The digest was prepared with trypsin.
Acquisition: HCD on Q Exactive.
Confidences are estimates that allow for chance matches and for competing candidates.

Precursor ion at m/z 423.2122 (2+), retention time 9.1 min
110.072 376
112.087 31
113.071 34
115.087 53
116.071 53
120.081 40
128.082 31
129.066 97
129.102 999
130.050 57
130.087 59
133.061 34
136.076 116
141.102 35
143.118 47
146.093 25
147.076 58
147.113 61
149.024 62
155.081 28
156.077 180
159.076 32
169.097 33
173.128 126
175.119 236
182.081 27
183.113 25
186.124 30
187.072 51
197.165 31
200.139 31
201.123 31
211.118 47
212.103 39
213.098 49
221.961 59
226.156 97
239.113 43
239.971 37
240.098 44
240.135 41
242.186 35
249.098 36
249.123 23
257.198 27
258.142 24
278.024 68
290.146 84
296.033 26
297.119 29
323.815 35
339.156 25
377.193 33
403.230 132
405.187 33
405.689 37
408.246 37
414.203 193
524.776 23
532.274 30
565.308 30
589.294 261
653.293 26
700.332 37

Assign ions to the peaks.
112.09  R-NH3 immonium
175.12  y1
239.11  b2-H2O
240.10  b2-NH3
290.15  y2
297.12  b3-NH3
403.23  y3
414.20  parent-H2O++
532.27  y4
589.29  y5
653.29  b6-H2O
700.33  y6-NH3

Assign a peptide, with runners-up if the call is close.
QQGEIDR
Certainty: 0.99
Not ruled out: -

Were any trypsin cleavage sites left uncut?
Zero missed sites.